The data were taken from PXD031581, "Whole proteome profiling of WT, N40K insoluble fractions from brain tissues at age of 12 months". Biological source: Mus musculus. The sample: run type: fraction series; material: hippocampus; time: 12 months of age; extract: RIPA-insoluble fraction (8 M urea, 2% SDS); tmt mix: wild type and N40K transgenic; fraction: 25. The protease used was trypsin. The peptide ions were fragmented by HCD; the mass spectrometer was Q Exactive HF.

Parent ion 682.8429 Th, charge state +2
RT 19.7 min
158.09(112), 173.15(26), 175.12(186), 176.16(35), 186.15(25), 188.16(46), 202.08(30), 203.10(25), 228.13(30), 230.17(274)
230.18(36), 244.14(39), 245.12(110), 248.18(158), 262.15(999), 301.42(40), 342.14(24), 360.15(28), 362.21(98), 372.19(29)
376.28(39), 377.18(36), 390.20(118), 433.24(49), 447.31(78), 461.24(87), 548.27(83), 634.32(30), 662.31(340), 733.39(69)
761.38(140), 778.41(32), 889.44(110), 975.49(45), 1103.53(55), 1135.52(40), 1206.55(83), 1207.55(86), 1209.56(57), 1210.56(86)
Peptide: [TMT6plex]-C[Carbamidomethyl]ASNVQVDSR (confidence 99%)
Modified residues: a TMT 6/10/11-plex tag on the N-terminus and carbamidomethylation on C1
Calculated monoisotopic mass: 1363.6717 Da
Intensity explained: 77%
Bond coverage: 9 of 9
Protein: Tudor domain-containing protein 3 (Tdrd3, Q91W18)
Position in protein: 191-200
Taxon: Mus musculus
Precursor neutral mass: 1363.671 Da
Ion assignments: 262.15 -> y2 | 662.31 -> b4 | 230.17 -> tag ion | 175.12 -> y1 | 761.38 -> b5 | 390.20 -> b1 | 158.09 -> y1-NH3 | 889.44 -> b6 | 245.12 -> y2-NH3 | 362.21 -> a1 | 461.24 -> b2 | 548.27 -> b3 | 733.39 -> a5 | 1103.53 -> b8 | 433.24 -> a2 | 975.49 -> y9 | 244.14 -> y2-H2O | 377.18 -> y3 | 634.32 -> a4 | 202.08 -> internal SN | 228.13 -> internal VQ | 372.19 -> internal ASNV | 360.15 -> y3-NH3